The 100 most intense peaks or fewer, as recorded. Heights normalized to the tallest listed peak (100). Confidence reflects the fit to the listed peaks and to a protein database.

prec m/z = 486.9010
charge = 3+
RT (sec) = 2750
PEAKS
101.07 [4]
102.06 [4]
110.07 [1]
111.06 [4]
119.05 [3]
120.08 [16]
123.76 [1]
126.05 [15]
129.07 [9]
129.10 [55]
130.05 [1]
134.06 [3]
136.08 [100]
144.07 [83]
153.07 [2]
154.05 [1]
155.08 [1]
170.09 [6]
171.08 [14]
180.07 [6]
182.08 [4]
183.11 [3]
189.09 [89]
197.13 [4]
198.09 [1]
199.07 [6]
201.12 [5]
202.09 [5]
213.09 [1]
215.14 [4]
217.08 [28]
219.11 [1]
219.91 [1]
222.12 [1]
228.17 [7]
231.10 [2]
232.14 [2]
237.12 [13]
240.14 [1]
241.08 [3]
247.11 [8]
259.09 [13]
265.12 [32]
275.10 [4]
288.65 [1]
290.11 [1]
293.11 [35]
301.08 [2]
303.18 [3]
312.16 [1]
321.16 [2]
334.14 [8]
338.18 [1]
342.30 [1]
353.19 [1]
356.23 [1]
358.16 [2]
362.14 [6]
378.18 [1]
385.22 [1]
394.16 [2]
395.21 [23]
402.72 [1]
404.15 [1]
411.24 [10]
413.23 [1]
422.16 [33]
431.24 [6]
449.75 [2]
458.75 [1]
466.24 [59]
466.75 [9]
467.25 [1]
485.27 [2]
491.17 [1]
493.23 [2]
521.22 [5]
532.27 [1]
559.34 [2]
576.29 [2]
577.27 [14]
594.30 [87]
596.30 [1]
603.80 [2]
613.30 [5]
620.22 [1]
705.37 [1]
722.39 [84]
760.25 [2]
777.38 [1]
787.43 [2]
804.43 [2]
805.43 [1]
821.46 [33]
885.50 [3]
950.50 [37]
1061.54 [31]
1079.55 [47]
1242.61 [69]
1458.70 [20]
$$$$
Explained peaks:
- y1, 182.08
- y2, 338.18
- y3, 395.21
- y4, 466.24
- y5, 594.30
- y6, 722.39
- y7, 821.46
- y7^2, 411.24
- y8, 950.50
- y9, 1079.55
- y10, 1242.61
- b2, 217.08
- y2-NH3, 321.16
- y3-NH3, 378.18
- y5-NH3, 577.27
- y6-NH3, 705.37
- y6-NH3^2, 353.19
- y7-NH3^2, 402.72
- y8-H2O^2, 466.75
- y9-H2O, 1061.54
- y10-NH3^2, 613.30
- b2-H2O, 199.07
- b3-H2O, 362.14
- b4-H2O, 491.17
- b5-H2O, 620.22
- a2, 189.09
- int(AG), 129.07
- int(VK), 228.17
- int(EE-CO), 231.10
- int(TY-CO), 237.12
- int(EE-H2O), 241.08
- int(TY-H2O), 247.11
- int(EE), 259.09
- int(TY), 265.12
- int(YE-H2O), 275.10
- int(YE), 293.11
- int(EEV), 358.16
- int(TYE), 394.16
- int(YEE-H2O), 404.15
- int(QAGR), 413.23
- int(YEE), 422.16
- int(EVKQ), 485.27
- int(YEEV), 521.22
- imm(Q), 101.07
- imm(E), 102.06
- imm(Y), 136.08
- y4 isotope, 467.25
ID: DTYEEVKQAGRY
Confidence: 99%
Molecular formula: C63H95N17O23 | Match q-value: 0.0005 | Observed mass: 1457.681 Da | Order taken from the database: D1-T2

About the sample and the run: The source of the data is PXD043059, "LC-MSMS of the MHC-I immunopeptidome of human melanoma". Taxonomy: Homo sapiens. Sample details: extract: MHC class I immunoprecipitated peptides. Take into account that no protease digestion was applied to these peptides. Measured on orbitrap.